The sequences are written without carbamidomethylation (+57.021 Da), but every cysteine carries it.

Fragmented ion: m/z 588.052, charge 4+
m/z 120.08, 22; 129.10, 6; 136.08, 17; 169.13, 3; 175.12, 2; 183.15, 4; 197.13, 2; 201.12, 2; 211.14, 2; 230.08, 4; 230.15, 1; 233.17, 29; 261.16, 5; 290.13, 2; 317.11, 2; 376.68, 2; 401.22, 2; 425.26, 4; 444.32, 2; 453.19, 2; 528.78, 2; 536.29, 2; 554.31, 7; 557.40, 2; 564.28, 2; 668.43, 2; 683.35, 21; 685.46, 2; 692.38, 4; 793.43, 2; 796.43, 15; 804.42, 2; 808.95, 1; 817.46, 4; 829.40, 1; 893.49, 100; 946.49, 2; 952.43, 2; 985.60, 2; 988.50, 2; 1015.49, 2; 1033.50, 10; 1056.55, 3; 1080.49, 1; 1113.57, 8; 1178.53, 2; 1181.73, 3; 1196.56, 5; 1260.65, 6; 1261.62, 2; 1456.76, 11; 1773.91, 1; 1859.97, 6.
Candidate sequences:
* FINDSSTKPVFGYPLEEHLR	very high
Matched intensity: 80%; Backbone bonds with an ion: 12 of 19; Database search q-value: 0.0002
Ion assignments: 120.08 [imm F]; 136.08 [imm Y]; 169.13 [PV-CO internal]; 175.12 [y1]; 183.15 [PL-CO internal]; 197.13 [PV internal]; 211.14 [PL internal]; 230.08 [ND internal]; 230.15 [TK internal]; 233.17 [a2]; 261.16 [b2]; 401.22 [PVFG internal]; 425.26 [y3]; 528.78 [y8(2+)]; 536.29 [y4-H2O]; 554.31 [y4]; 564.28 [PVFGY internal]; 683.35 [y5]; 796.43 [y6]; 893.49 [y7]; 1056.55 [y8]; 1113.57 [y9]; 1260.65 [y10]; 1456.76 [y12]; 1859.97 [y16]

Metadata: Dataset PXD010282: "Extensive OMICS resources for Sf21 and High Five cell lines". Species in the dataset: Spodoptera frugiperda and Trichoplusia ni. Digestion enzyme: trypsin. Peaks come from MaxQuant's processed lists, in which most multiply charged fragments are given as 1+.